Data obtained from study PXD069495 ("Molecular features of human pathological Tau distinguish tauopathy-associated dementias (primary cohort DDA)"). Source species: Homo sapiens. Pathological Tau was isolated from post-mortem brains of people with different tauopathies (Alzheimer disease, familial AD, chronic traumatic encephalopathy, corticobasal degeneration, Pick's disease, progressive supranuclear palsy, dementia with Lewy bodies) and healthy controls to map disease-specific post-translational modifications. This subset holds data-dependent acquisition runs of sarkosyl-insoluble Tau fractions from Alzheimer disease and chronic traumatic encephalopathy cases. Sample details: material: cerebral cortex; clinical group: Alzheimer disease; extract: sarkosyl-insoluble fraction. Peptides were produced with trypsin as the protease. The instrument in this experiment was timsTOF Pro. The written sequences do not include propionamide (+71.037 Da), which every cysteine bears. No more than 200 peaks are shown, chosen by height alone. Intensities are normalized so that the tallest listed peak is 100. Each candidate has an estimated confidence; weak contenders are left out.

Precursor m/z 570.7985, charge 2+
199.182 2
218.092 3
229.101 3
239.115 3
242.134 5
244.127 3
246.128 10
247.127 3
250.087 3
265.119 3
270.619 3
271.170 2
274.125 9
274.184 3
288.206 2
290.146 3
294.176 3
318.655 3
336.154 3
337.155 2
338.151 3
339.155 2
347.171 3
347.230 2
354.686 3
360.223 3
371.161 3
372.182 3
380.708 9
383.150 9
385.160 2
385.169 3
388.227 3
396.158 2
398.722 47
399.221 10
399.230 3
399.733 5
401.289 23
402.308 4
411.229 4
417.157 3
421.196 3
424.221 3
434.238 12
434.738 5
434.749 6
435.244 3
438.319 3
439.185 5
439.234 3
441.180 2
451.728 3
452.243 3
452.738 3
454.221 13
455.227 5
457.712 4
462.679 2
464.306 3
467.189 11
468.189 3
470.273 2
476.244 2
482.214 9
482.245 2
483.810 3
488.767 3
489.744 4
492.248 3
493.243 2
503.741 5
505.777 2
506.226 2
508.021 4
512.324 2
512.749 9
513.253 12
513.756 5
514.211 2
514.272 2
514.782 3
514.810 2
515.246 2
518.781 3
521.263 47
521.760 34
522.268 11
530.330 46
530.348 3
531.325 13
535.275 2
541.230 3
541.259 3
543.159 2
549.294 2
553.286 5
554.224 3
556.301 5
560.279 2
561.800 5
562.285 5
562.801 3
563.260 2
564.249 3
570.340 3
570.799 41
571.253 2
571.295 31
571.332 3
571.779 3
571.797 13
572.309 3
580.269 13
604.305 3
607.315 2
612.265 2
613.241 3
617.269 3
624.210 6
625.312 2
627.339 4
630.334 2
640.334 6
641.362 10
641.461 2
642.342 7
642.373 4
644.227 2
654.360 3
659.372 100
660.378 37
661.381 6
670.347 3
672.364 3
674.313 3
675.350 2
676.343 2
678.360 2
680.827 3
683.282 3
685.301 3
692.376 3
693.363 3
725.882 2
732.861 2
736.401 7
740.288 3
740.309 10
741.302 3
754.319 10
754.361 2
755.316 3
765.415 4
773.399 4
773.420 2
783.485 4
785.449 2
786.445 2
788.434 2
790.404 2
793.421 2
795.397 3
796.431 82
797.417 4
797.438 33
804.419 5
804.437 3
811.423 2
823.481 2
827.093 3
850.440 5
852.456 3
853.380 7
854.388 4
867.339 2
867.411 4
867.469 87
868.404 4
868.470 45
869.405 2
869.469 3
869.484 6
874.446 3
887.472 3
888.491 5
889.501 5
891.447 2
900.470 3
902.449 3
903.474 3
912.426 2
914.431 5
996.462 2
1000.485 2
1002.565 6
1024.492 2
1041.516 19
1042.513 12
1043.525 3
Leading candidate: VCAHEELLR, 0.99
Precursor mass error: +5.9 ppm | Matched intensity: 59% | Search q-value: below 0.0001 | Protein match: Microfibrillar-associated protein 2 (MFAP2, P55001) | Position in protein: 141-149 | Protein's organism: Homo sapiens | Cleavage: one end was not made by the enzyme | Residues the ladder does not order: L8-R9
Matched peaks: 288.206 [y(2)], 401.289 [y(3)], 530.330 [y(4)], 659.372 [y(5)], 796.431 [y(6)], 398.722 [y(6) 2+], 867.469 [y(7)], 434.238 [y(7) 2+], 1041.516 [y(8)], 521.263 [y(8) 2+], 274.125 [b(2)], 482.214 [b(4)], 740.309 [b(6)], 853.380 [b(7)], 512.324 [y(4)-H2O], 641.362 [y(5)-H2O], 642.342 [y(5)-NH3], 850.440 [y(7)-NH3], 1024.492 [y(8)-NH3], 512.749 [y(8)-NH3 2+], 246.128 [a(2)], 454.221 [a(4)], 562.285 [parent-NH3 2+], 570.799 [parent 2+], 383.150 [int CAH], 467.189 [int AHEE], 399.221 [y(6) 2+ isotope], 434.738 [y(7) 2+ isotope], 435.244 [y(7) 2+ 2nd isotope], 455.227 [a(4) isotope], 468.189 [int AHEE isotope], 521.760 [y(8) 2+ isotope], 660.378 [y(5) isotope], 661.381 [y(5) 2nd isotope], 797.438 [y(6) isotope], 854.388 [b(7) isotope], 868.470 [y(7) isotope], 869.469 [y(7) 2nd isotope], 1042.513 [y(8) isotope], 1043.525 [y(8) 2nd isotope]